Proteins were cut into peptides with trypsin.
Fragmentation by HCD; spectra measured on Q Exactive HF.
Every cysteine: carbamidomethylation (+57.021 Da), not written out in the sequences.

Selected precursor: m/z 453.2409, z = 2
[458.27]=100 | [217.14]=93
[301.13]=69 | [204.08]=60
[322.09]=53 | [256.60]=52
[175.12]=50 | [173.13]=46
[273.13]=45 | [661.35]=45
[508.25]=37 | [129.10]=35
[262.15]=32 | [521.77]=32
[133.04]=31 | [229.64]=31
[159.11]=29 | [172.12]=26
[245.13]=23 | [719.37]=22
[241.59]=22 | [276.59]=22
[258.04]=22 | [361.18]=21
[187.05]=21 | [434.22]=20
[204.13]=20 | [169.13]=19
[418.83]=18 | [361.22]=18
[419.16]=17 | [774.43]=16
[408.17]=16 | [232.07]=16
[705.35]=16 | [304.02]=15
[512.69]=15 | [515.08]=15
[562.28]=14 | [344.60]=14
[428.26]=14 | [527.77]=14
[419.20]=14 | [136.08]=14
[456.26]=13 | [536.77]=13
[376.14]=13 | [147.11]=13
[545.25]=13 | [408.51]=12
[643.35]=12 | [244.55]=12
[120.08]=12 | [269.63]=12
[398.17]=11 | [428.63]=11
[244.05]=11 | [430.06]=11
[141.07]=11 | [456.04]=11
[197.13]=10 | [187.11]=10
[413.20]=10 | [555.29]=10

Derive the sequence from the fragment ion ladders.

The neutral mass of the precursor (m/z 453.2409, 2+) is 904.467 Da.

Series: y; read from: C-terminus; start: water plus a proton (19.018):
y1 147.11: +128.09 = K
y2 204.13: +57.02 = G
y4 434.22: +230.09 = a gap that may be E + T, or M + V (this step gives no order)
y5 562.28: +128.06 = Q
y6 661.35: +99.07 = V
y7 774.43: +113.08 = L/I
The gap from the last y ion to the whole peptide (MH+) is 131.04, which corresponds to M

The steps fix MLVQ[230.09]GK, where a mass stands for residues that they leave open. Mass does not tell L from I, so L stands for either.

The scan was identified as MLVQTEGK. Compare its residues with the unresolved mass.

230.09: TE, 230.090 by calculation
Its calculated mass is 904.469 Da, and the precursor gives 904.467.

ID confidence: 99%
Marked peaks:
* 129.10 = y1-H2O+
* 147.11 = y1+
* 187.11 = y2-NH3+
* 204.13 = y2+
* 217.14 = a2+
* 245.13 = b2+
* 273.13 = y5-NH3++
* 434.22 = y4+
* 545.25 = y5-NH3+
* 562.28 = y5+
* 661.35 = y6+
* 774.43 = y7+